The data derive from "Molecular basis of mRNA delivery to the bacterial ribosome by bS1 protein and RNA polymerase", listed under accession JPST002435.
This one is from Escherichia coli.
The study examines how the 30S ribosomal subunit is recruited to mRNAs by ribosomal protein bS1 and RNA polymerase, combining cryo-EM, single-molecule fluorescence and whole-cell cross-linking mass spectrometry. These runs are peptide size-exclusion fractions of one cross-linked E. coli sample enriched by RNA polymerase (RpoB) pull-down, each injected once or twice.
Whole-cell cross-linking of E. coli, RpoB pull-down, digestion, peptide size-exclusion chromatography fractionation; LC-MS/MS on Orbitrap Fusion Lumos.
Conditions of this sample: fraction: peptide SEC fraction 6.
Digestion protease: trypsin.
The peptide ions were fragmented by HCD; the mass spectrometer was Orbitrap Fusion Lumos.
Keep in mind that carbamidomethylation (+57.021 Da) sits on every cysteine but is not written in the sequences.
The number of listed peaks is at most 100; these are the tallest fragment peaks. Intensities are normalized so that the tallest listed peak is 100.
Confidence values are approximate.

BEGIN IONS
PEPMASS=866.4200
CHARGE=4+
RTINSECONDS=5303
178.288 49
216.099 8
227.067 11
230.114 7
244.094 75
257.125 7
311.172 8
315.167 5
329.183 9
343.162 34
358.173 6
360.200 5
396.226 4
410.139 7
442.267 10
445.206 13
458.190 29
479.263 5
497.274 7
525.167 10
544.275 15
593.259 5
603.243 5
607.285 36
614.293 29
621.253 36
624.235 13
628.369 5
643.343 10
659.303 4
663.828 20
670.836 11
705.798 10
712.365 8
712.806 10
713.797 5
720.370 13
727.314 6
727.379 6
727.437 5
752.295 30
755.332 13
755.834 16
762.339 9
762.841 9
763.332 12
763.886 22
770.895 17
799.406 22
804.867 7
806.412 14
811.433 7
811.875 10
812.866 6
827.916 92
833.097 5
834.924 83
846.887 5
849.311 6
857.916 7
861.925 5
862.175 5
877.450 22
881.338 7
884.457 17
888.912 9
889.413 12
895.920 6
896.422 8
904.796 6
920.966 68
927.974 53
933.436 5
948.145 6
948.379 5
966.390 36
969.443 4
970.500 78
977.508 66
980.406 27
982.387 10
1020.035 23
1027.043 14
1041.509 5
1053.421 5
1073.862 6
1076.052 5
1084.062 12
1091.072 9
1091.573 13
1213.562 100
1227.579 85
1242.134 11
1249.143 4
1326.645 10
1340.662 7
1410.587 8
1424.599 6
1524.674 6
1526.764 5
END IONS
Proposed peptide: no peptide assigned